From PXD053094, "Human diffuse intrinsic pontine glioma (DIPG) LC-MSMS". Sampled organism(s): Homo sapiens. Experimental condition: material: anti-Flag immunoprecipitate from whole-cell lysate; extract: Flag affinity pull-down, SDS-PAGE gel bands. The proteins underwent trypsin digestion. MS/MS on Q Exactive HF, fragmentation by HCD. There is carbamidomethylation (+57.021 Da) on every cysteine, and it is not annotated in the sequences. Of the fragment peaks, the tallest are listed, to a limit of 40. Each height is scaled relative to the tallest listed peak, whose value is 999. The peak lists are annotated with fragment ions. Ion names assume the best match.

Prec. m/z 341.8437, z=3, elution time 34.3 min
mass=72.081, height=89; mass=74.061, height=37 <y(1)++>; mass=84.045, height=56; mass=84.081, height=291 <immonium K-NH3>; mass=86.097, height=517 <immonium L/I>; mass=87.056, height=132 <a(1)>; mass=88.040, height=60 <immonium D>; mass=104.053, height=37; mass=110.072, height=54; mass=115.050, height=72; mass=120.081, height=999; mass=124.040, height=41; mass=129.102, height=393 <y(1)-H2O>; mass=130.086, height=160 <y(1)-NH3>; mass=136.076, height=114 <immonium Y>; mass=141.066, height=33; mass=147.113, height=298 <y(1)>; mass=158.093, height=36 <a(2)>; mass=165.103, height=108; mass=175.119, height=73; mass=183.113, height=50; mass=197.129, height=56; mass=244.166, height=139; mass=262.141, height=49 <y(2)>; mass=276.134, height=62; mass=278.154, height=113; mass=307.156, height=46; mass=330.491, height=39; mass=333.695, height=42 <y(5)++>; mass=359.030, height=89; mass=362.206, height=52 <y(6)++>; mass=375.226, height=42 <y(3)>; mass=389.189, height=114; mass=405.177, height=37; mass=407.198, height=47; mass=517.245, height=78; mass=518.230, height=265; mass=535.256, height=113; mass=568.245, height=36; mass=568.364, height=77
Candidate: NADGYKLDK (almost certain, 99%)
PTMs: none
Chemical formula: C44H70N12O16
Calculated monoisotopic mass: 1022.5033 Da
Error: +5.8 ppm
Protein match: Eukaryotic translation initiation factor 3 subunit B (EIF3B, P55884)
Organism: Homo sapiens
Measured neutral mass: 1022.509 Da